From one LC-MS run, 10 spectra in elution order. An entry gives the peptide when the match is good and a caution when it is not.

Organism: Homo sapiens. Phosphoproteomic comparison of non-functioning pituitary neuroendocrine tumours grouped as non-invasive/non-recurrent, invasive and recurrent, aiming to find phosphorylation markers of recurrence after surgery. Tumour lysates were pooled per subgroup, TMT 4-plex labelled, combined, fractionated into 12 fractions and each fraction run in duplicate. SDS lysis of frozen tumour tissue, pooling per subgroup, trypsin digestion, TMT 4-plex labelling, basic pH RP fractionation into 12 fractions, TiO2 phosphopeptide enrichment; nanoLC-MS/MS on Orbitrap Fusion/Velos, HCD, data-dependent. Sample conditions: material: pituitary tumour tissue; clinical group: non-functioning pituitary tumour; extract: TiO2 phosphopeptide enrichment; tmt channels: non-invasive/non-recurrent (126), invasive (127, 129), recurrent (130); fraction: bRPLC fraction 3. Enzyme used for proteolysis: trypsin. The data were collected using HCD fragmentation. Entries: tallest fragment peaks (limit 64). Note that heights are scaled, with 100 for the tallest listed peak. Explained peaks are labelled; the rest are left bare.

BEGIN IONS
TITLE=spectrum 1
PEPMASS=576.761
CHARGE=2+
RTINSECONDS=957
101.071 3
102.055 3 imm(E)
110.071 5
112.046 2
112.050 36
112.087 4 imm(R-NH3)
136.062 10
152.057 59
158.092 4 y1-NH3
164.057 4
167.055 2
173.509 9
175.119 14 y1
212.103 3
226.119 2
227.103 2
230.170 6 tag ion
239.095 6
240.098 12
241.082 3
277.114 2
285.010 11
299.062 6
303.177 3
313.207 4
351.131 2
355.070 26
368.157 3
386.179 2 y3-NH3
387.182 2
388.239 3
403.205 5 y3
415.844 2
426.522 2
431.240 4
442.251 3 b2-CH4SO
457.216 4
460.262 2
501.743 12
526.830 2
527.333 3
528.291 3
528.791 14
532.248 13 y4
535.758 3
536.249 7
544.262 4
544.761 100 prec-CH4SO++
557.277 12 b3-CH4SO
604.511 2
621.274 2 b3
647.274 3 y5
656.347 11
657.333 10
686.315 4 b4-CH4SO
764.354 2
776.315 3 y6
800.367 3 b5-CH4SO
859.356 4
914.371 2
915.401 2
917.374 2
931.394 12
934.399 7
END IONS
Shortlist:
- (+229.16)-M(+15.99)EDENNR [good]
Mods: a TMT 6/10/11-plex tag on the N-terminus and oxidation on M1
Bonds covered: 5 of 6
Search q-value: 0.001
Observed mass: 1151.507 Da

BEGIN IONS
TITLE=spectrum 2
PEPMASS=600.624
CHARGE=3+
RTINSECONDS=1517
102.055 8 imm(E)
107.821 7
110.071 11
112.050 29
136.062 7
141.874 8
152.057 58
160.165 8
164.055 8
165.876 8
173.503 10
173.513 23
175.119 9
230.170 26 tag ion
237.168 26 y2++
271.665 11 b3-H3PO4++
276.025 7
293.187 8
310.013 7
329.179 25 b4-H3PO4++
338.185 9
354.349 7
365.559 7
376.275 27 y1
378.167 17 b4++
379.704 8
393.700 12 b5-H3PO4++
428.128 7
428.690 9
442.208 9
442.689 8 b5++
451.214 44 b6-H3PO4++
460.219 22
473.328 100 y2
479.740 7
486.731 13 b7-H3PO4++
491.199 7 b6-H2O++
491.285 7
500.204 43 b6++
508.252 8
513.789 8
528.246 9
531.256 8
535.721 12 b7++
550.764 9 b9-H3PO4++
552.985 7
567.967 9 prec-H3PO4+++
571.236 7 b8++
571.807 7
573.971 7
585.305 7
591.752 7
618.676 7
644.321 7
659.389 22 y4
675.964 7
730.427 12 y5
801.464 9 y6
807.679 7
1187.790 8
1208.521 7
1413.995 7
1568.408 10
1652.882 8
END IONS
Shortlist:
- (+229.16)-RSS(+79.97)DEDAAGEPK(+229.16) [tentative]
- (+229.16)-RS(+79.97)SDEDAAGEPK(+229.16) [speculative]
The fragments leave the site open.
Observed mass: 1798.850 Da

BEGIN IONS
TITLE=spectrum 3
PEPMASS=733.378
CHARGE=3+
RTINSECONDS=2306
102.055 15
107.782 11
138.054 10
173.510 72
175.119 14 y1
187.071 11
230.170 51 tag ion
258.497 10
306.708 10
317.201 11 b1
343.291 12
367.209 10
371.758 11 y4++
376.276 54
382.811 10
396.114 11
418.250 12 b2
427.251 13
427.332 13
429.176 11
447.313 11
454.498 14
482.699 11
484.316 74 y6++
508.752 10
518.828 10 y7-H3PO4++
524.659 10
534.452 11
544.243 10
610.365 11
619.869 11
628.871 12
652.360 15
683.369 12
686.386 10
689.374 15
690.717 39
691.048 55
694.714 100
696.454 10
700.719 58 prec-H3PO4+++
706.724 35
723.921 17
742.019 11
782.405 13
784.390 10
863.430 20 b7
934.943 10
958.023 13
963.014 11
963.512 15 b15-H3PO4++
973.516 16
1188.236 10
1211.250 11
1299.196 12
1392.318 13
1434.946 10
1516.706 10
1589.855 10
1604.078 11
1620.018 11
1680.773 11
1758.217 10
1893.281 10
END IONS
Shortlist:
- (+229.16)-STVGSSDNSS(+79.97)PQPLK(+229.16)R [good]
Mods: a TMT 6/10/11-plex tag on the N-terminus, phosphorylation on S10 and a TMT 6/10/11-plex tag on K15
Bonds covered: 6 of 15
Observed mass: 2197.112 Da

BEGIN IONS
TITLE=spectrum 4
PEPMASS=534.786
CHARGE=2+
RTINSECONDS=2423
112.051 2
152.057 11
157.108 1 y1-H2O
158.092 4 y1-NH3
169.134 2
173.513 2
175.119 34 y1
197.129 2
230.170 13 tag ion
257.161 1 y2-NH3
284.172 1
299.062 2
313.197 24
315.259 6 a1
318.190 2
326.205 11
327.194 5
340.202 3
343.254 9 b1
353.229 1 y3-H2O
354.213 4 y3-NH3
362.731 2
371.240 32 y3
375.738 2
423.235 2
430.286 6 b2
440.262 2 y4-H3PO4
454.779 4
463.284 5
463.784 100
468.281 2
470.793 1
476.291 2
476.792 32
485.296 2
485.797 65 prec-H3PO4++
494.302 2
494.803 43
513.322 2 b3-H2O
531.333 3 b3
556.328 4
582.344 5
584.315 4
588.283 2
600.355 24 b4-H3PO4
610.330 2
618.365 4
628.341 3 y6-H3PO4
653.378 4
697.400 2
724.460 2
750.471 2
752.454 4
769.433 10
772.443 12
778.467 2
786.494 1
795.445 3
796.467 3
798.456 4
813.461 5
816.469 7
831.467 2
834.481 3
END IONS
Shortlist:
- (+229.16)-LSTS(+79.97)PVR [firm]
Mods: a TMT 6/10/11-plex tag on the N-terminus and phosphorylation on S4
Bonds covered: 5 of 6
Observed mass: 1067.557 Da

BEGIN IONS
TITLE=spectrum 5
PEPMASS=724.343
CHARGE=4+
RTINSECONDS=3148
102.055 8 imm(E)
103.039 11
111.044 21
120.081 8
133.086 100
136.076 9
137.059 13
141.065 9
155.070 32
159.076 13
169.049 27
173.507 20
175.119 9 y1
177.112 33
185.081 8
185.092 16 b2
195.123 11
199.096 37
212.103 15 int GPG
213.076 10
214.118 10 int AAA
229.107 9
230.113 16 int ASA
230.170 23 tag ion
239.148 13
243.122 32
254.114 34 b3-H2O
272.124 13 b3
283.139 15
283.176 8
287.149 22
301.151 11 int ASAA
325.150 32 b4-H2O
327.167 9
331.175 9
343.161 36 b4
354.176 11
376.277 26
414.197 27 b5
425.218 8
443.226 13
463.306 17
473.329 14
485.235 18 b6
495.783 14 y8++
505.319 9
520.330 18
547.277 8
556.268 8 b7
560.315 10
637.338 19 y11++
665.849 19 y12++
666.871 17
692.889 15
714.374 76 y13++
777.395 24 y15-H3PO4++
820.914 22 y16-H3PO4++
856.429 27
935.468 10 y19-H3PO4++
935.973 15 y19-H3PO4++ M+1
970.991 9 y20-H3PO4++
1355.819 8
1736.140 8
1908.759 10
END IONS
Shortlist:
- (+42.01)-AASAAAASAAAASAASGS(+79.97)PGPGEGSAGGEK(+229.16)R [good]
Mods: acetylation on the N-terminus, phosphorylation on S18 and a TMT 6/10/11-plex tag on K30
Bonds covered: 11 of 30
Observed mass: 2893.343 Da

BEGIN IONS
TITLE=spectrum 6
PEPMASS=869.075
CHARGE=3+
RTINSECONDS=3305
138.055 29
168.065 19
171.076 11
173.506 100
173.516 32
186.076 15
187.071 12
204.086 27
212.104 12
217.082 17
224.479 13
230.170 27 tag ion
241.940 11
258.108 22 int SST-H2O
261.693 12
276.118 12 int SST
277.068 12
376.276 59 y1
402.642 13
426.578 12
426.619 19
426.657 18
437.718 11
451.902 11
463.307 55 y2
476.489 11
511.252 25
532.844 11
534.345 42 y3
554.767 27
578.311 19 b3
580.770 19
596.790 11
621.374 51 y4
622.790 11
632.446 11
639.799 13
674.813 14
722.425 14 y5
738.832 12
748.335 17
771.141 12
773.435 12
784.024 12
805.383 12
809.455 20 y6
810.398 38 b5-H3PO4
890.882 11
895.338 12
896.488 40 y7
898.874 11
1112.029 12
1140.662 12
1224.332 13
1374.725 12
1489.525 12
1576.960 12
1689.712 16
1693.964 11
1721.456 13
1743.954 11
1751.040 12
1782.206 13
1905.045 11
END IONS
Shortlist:
- (+229.16)-SFNYS(+79.97)PNSSTSEVSSTSASK(+229.16) [good]
Mods: a TMT 6/10/11-plex tag on the N-terminus, phosphorylation on S5 and a TMT 6/10/11-plex tag on K20
Bonds covered: 8 of 19
Observed mass: 2604.203 Da

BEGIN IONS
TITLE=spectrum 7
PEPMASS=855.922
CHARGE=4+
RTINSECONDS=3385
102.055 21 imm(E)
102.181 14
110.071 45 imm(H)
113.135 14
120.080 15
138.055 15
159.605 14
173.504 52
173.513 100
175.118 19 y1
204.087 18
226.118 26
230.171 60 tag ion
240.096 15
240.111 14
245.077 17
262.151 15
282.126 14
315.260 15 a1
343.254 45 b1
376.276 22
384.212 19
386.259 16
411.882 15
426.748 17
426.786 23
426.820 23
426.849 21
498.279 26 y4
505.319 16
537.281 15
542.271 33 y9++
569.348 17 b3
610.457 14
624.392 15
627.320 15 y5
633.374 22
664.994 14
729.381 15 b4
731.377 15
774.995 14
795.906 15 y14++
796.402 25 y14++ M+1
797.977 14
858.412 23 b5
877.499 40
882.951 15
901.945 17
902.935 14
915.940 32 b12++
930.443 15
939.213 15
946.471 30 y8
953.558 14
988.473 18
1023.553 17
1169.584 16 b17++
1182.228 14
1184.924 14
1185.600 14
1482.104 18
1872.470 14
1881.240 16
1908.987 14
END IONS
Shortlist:
- (+229.16)-LPEC(+57.02)EADDGC(+57.02)PK(+229.16)PPEIAHGYVEHSVR [good]
Mods: a TMT 6/10/11-plex tag on the N-terminus, carbamidomethylation on C4, carbamidomethylation on C10 and a TMT 6/10/11-plex tag on K12
Bonds covered: 10 of 25
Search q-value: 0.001
Observed mass: 3419.659 Da

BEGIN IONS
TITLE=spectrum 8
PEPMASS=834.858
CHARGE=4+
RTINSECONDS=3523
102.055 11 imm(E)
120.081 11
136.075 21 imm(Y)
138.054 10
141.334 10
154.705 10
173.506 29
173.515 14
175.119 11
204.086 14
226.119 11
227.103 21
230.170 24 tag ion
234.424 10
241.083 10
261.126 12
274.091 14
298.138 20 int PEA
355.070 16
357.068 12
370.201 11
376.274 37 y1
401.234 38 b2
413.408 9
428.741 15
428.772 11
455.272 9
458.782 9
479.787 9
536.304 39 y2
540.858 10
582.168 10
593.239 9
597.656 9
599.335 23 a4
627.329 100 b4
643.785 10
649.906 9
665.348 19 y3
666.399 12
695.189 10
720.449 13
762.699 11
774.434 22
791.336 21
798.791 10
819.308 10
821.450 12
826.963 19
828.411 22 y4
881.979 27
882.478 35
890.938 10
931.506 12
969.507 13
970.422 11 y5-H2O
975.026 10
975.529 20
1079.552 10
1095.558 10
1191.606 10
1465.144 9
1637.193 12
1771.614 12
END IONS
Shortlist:
- (+229.16)-GNPEPPVSGEM(+15.99)DDNSLS(+79.97)PEAC(+57.02)YEC(+57.02)K(+229.16) [tentative]
- (+229.16)-GNPEPPVS(+79.97)GEM(+15.99)DDNSLSPEAC(+57.02)YEC(+57.02)K(+229.16) [speculative]
- (+229.16)-GNPEPPVSGEM(+15.99)DDNS(+79.97)LSPEAC(+57.02)YEC(+57.02)K(+229.16) [speculative]
The fragments leave the site open.
Observed mass: 3335.403 Da

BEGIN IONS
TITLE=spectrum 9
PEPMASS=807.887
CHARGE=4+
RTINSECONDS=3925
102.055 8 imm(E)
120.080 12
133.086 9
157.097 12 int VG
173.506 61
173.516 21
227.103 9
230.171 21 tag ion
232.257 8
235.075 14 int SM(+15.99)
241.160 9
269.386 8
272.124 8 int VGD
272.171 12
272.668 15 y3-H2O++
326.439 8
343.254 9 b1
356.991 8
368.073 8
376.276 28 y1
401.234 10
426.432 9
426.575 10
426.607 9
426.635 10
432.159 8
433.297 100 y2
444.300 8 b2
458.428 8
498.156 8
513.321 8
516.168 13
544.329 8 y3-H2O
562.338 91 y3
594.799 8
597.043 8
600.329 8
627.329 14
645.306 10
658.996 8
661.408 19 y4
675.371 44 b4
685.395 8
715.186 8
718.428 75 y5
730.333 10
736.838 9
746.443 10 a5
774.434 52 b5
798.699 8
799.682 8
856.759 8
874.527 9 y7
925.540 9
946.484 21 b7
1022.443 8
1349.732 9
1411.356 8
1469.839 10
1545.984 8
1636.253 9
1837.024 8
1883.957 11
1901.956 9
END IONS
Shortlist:
- (+229.16)-LTC(+57.02)AVGDGGNDVSM(+15.99)IQESDC(+57.02)GVGVEGK(+229.16) [good]
Mods: a TMT 6/10/11-plex tag on the N-terminus, carbamidomethylation on C3, oxidation on M14, carbamidomethylation on C20 and a TMT 6/10/11-plex tag on K27
Bonds covered: 11 of 26
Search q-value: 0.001
Observed mass: 3227.519 Da

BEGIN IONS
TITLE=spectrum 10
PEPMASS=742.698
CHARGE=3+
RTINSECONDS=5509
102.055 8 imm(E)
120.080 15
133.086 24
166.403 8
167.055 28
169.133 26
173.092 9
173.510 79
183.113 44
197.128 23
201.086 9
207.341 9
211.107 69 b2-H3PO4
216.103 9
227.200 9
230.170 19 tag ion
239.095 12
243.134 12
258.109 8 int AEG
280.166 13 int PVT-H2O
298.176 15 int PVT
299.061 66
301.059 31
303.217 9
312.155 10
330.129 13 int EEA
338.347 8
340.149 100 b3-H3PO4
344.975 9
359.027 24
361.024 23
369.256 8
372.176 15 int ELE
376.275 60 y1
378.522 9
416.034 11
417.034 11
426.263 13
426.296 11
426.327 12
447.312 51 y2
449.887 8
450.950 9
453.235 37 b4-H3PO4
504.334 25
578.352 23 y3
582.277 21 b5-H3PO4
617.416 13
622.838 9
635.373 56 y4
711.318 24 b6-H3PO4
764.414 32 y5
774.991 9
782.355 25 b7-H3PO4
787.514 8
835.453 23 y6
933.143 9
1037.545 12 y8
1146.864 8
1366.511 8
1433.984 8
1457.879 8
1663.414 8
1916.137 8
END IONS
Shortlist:
- (+42.01)-S(+79.97)VELEEALPVTTAEGMAK(+229.16) [firm]
Mods: acetylation on the N-terminus, phosphorylation on S1 and a TMT 6/10/11-plex tag on K18
Bonds covered: 7 of 17
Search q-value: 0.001
Observed mass: 2225.072 Da